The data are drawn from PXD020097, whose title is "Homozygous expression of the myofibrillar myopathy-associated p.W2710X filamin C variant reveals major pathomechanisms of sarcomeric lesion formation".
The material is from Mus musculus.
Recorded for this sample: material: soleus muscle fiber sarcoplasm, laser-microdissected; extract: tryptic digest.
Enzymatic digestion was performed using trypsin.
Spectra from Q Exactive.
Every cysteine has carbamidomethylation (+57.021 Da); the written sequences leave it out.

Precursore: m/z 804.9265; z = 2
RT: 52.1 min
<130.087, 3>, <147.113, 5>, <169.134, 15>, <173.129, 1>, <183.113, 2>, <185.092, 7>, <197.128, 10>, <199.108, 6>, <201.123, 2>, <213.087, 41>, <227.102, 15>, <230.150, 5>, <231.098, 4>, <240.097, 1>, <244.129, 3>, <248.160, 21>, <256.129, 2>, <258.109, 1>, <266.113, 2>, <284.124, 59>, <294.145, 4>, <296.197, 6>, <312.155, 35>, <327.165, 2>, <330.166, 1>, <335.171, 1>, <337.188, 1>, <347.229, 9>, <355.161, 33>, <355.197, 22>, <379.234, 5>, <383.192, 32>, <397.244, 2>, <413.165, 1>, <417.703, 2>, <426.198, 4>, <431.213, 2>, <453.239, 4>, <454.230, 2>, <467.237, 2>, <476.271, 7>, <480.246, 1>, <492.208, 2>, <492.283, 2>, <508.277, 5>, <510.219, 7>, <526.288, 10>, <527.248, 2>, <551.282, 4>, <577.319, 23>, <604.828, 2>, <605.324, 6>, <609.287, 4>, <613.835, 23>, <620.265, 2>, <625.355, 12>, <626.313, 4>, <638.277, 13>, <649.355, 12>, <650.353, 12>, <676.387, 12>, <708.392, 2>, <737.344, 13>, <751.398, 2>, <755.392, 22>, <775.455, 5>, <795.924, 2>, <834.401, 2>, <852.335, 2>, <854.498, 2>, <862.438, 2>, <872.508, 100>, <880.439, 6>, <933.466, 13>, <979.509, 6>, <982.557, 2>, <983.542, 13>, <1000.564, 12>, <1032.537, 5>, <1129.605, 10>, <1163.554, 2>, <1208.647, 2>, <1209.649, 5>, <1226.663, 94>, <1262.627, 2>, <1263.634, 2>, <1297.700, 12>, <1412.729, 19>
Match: VPDAPEQPVVTEVTK 0.99
Mass error: -1.4 ppm
Backbone bonds with an ion: 14 of 14
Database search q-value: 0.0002
Species: Mus musculus
Peak labels:
  147.113 y_1 +K
  248.160 y_2 +T
  347.229 y_3 +V
  476.271 y_4 +E
  577.319 y_5 +T
  676.387 y_6 +V
  775.455 y_7 +V
  872.508 y_8 +P
  1000.564 y_9 +Q
  1129.605 y_10 +E
  1226.663 y_11 +P
  613.835 y_11++
  1297.700 y_12 +A
  649.355 y_12++
  1412.729 y_13 +D
  755.392 y_14++ +P
  197.128 b_2 +VP
  312.155 b_3 +D
  383.192 b_4 +A
  480.246 b_5 +P
  609.287 b_6 +E
  737.344 b_7 +Q
  834.401 b_8 +P
  933.466 b_9 +V
  1032.537 b_10 +V
  1262.627 b_12 +TE
  130.087 y_1-NH3
  230.150 y_2-H2O
  854.498 y_8-H2O
  982.557 y_9-H2O
  983.542 y_9-NH3
  1208.647 y_11-H2O
  604.828 y_11-H2O++
  605.324 y_11-NH3++
  294.145 b_3-H2O
  169.134 a_2
  355.197 a_4
  795.924 parent-H2O++
  173.129 int. VT-CO
  183.113 int. VT-H2O
  185.092 int. PD-CO
  199.108 int. PE-CO
  201.123 int. VT
  213.087 int. PD
  227.102 int. PE
  231.098 int. TE
  240.097 int. EQ-H2O
  258.109 int. EQ
  284.124 int. PDA
  296.197 int. PVV
  330.166 int. VTE
  355.161 int. PEQ
  397.244 int. PVVT
  413.165 int. DAPE
  426.198 int. APEQ
  431.213 int. TEVT
  454.230 int. EQPV
  510.219 int. PDAPE
  526.288 int. PVVTE
  551.282 int. PEQPV
  625.355 int. PVVTEV
  638.277 int. PDAPEQ
  650.353 int. PEQPVV
  1263.634 b_12 M+1